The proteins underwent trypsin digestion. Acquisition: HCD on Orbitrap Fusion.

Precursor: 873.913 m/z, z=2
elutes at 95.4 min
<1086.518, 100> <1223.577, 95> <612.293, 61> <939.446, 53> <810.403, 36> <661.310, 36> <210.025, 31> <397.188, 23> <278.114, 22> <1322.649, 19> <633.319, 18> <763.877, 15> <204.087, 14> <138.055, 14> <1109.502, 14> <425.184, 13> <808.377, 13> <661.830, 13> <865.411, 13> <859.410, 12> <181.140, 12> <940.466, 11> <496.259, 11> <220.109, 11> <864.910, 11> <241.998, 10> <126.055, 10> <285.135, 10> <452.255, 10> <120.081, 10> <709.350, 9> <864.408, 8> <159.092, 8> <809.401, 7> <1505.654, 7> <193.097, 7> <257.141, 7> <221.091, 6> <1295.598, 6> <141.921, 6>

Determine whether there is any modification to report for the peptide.
Yes, the peptide bears a heavy SILAC label on R15.

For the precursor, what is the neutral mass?
Taking the proton mass 1.00728 off the m/z and then multiplying by 2 gives 1745.811 Da.

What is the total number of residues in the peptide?
The peptide is 15 residues long.

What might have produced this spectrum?
1) GYGFVHFETQEAAER(+6)	99%

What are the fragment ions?
y1 181.140 | y4 452.255 | y6 709.350 | y7 810.403 | y8 939.446 | y9 1086.518 | y10 1223.577 | y10++ 612.293 | y11 1322.649 | y11++ 661.830 | y13++ 763.877 | b2 221.091 | b3 278.114 | b4 425.184 | b6 661.310 | b7 808.377 | y7-NH3++ 397.188 | a2 193.097 | a6 633.319 | p-H2O++ 864.910 | p-NH3++ 865.411 | internal-HF-CO 257.141 | internal-HF 285.135 | immonium F 120.081

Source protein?
Polyadenylate-binding protein 1 (PABPC1, P11940), residues 139 to 153.

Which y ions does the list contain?
y1, y4, y6, y7, y8, y9, y10, y11 and y13.

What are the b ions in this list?
b2, b3, b4, b6 and b7.